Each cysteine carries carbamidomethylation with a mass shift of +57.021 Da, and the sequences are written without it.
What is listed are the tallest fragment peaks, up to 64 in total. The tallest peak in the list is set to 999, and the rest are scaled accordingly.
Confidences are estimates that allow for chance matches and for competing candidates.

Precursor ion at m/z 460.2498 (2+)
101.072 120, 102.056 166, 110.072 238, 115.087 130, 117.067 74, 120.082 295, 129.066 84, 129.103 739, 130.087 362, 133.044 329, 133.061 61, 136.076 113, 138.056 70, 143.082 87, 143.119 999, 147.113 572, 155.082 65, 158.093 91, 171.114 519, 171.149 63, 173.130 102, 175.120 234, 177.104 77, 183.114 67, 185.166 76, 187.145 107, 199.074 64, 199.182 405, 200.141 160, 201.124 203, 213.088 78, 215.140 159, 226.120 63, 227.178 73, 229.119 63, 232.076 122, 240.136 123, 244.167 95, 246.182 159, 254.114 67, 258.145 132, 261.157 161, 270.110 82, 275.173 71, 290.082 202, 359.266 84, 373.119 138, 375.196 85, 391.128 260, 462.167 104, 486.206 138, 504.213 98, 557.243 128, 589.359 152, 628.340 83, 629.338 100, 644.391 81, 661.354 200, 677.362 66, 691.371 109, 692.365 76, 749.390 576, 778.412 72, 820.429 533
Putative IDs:
* VACETLVK (prob. 99%)
Mods: only the fixed ones
Mass error: +0.6 ppm
Bonds covered: 6 of 7
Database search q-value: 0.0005
Fragment annotation: y1 at 147.113; y2 at 246.182; y3 at 359.266; y5 at 589.359; y6 at 749.390; y6++ at 375.196; y7 at 820.429; b2 at 171.114; y1-H2O at 129.103; y1-NH3 at 130.087; a2 at 143.119; int(CET-H2O) at 373.119; int(CET) at 391.128; int(ACET) at 462.167; int(CETL) at 504.213; imm. E at 102.056; imm. C(cam) at 133.044

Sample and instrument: Digestion was done with trypsin. For these measurements the instrument was Q Exactive HF and fragmentation was done by HCD.